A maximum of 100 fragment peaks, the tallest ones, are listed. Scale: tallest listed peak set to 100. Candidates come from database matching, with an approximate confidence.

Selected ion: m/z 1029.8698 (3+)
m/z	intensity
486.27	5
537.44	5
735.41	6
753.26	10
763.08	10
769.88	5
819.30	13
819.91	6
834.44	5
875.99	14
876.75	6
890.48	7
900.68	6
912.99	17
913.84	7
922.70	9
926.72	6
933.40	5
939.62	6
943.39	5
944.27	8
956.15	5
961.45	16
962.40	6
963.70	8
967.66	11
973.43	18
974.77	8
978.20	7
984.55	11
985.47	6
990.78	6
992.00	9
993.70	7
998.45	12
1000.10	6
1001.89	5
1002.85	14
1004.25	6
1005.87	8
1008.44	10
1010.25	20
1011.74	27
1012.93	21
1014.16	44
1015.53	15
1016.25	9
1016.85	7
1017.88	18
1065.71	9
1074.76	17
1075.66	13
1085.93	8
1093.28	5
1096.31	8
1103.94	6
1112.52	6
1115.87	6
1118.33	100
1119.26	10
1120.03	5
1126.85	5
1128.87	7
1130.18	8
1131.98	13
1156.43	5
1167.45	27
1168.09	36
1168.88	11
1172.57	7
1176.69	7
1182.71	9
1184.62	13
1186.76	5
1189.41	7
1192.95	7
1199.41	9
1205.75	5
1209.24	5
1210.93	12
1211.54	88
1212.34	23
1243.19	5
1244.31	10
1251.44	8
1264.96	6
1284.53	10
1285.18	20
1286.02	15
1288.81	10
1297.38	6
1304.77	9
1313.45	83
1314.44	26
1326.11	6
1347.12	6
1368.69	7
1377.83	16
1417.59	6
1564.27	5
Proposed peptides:
- GLYQGFSVSVQ(+0.98)GIIIYRAAYFGVYDTAK (85%)
- GLYQGFSVSVQGIIIYRAAYFGVYDTAK selected as M+1 (5%)
Molecular formula: C146H215N33O41; Monoisotopic mass: 3086.5753 Da; Error: +4.0 ppm; Backbone bonds with an ion: 12 of 27; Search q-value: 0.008; From protein: ADP/ATP translocase 3 (SLC25A6, P12236); Protein positions: 172-199; Order not shown by the fragments: G1-L2, S7-V8, V10-Q11, G12-I13, Y16-R17, A18-K28
Annotation (first sequence): 1118.33 -> y20^2; 1211.54 -> y22^2; 1313.45 -> y24^2; 1168.09 -> y21^2 or b21^2; 1167.45 -> b11; 1285.18 -> y23^2; 973.43 -> y26^3; 961.45 -> y17^2; 1377.83 -> y25^2; 875.99 -> y15^2; 819.30 -> y14^2; 763.08 -> y13^2; 753.26 -> b7 or y7; 939.62 -> b9; 1205.75 -> y11; 834.44 -> b8-H2O

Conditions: The sample was sourced from Homo sapiens. Experimental condition: material: ancient dental calculus. Proteins were proteolysed with trypsin. MS2 resolution: low (0.5 m/z tolerance).